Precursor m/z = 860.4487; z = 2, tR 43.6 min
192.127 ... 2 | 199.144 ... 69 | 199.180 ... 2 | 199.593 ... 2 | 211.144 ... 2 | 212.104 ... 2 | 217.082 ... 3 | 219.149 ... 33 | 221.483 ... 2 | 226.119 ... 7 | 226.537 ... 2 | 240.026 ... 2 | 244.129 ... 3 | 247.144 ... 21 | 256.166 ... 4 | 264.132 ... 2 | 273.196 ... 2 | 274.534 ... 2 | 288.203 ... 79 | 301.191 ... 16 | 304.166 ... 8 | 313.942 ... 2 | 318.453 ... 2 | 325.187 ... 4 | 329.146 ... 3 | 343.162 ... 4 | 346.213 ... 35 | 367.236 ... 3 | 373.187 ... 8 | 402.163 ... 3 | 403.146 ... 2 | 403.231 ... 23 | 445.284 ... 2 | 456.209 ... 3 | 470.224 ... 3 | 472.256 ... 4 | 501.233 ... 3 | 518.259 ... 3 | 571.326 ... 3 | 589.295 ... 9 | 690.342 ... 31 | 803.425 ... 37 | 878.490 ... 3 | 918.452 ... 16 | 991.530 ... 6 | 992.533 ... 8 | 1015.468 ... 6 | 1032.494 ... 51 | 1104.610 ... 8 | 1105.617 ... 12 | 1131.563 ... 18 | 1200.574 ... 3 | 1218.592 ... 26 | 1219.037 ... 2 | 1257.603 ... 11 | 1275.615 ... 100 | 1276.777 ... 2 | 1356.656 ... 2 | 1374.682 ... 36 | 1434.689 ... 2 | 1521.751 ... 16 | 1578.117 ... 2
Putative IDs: {"VVFVGSVNDITADDLR": "confident, 99%"}
Mass error: -0.6 ppm | Intensity explained: 84% | Backbone bonds with an ion: 13 of 15 | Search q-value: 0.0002 | Protein match: Light-independent protochlorophyllide reductase subunit N (bchN, Q9F716) | Order not fixed by the main ion series: L15-R16
Fragment matches: 199.14: b2 | 219.15: VF-CO internal | 226.12: VGS-H2O internal | 244.13: VGS internal | 247.14: VF internal | 288.20: y2 | 304.17: FVG internal | 329.15: VND internal | 343.16: NDI internal | 346.21: b3 | 403.15: TADD internal | 403.23: y3 | 445.28: b4 | 501.23: y4-NH3 | 518.26: y4 | 571.33: b6-H2O | 589.30: y5 | 690.34: y6 | 803.43: y7 | 918.45: y8 | 1015.47: y9-NH3 | 1032.49: y9 | 1131.56: y10 | 1200.57: y11-H2O | 1218.59: y11 | 1257.60: y12-H2O | 1275.62: y12 | 1374.68: y13 | 1521.75: y14

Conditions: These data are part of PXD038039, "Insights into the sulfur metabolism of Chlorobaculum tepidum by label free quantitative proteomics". The sample analysed here came from Chlorobaculum tepidum TLS. Sample details: material: extracellular sulfur globules; time: 40 hours post incubation. The peptides result from digestion with trypsin. Fragmentation | HCD.